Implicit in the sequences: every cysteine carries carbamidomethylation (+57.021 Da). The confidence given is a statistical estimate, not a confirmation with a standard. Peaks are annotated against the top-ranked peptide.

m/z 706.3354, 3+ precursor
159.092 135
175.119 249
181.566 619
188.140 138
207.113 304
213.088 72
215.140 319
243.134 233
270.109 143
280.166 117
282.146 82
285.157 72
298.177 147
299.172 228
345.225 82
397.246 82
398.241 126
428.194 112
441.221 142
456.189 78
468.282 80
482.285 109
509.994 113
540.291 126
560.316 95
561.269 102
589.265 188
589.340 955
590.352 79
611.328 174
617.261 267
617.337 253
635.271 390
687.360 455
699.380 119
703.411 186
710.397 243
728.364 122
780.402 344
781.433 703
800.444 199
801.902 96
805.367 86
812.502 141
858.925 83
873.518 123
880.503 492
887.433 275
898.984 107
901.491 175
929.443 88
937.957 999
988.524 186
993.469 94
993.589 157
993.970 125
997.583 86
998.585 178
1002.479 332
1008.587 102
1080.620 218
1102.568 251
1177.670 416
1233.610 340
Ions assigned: 175.119 y1, 441.221 y3, 540.291 y4, 687.360 y5, 800.444 y6, 901.491 y7, 988.524 y8, 1102.568 y9, 1233.610 y10, 270.109 b3, 456.189 b4, 428.194 a4, 159.092 Imm-W
Match: GPDWSGNAVMNSTIFVHER (0.99)
PTMs: none | Cleavages seen: 11 of 18 | Observed mass: 2115.984 Da | Order taken from the database: G1-D3, S5-V9, H17-E18

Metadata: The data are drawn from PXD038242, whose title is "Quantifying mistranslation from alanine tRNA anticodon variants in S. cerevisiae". The sample was sourced from Saccharomyces cerevisiae. Sample details: material: cells; medium: medium lacking leucine and uracil. The digesting enzyme was trypsin. Fragmentation by HCD; spectra measured on Orbitrap Eclipse.